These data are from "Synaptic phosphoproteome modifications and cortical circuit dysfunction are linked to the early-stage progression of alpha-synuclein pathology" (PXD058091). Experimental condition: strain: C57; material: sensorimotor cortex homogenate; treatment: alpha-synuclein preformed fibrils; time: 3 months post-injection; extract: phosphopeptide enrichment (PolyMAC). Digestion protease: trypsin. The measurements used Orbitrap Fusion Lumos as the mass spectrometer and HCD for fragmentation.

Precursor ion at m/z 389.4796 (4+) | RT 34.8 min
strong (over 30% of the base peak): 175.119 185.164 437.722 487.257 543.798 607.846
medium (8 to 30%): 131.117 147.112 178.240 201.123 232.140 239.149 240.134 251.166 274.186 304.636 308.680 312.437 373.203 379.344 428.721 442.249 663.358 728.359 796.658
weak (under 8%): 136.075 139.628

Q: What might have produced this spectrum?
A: VLQKLVEEDRIGR, probability 99%

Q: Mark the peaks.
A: y9 2+ at 543.798; y8 2+ at 487.257; y1 at 175.119; y7 2+ at 437.722; y10 2+ at 607.846; a2 at 185.164; y4 2+ at 251.166; y5 2+ at 308.680; y6 2+ at 373.203; y7-H2O 2+ at 428.721; y2 at 232.140; y11-NH3 2+ at 663.358

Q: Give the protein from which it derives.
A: Proline-rich transmembrane protein 2 (Prrt2, E9PUL5), residues 224 to 236.

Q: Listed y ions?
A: y1, y2, y4, y5, y6, y7, y8, y9 and y10.